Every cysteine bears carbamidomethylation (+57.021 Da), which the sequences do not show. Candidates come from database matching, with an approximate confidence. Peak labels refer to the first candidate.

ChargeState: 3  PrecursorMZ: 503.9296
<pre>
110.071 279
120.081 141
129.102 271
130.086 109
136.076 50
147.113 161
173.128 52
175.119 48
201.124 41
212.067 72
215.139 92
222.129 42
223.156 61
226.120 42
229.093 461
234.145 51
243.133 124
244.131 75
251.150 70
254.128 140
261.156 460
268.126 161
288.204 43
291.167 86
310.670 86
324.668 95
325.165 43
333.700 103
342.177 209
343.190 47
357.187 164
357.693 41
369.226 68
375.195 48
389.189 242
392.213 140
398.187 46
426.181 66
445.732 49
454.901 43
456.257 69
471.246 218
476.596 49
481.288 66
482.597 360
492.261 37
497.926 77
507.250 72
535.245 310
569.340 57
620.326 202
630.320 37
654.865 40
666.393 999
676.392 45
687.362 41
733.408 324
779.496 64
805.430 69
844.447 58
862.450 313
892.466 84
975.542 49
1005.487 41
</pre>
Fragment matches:
y1	147.113
y2	234.145
y3	291.167
y4	392.213
y6	620.326
y6^2	310.670
y7	733.408
y8	862.450
y9	975.542
y11^2	630.320
b2	251.150
b3	398.187
b4	535.245
b4^2	268.126
b5^2	324.668
b6^2	389.189
b7^2	445.732
b8	1005.487
y1-H2O	129.102
y1-NH3	130.086
y8-H2O	844.447
b4-CH4SO	471.246
a2	223.156
a4	507.250
parent-CH4SO^3	482.597
parent-H2O^3	497.926
immonium H	110.071
Sequences that fit:
* HLM[+15.9949]HLELDITGSK: 99%
Modified residues: oxidation on M3 | Precursor mass error: +0.8 ppm | Intensity explained: 48% | Backbone bonds with an ion: 11 of 12 | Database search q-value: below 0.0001 | Residues the ladder does not order: H1-L2
Probable second peptide in the scan: NNLPISPPR, charge 2, m/z 504.29; its peaks: y1 175.119, b2 229.093, b3 342.177, y3 369.226, y4 456.257, y5 569.340, y6 666.393

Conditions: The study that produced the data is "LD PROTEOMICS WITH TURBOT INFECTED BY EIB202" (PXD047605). The sample was prepared from Scophthalmus maximus. Sample conditions: material: liver lipid droplets; time: 48 hours post-injection; treatment: PBS injection (control). The protein sample was treated with trypsin for digestion. Measured on Q Exactive HF (HCD).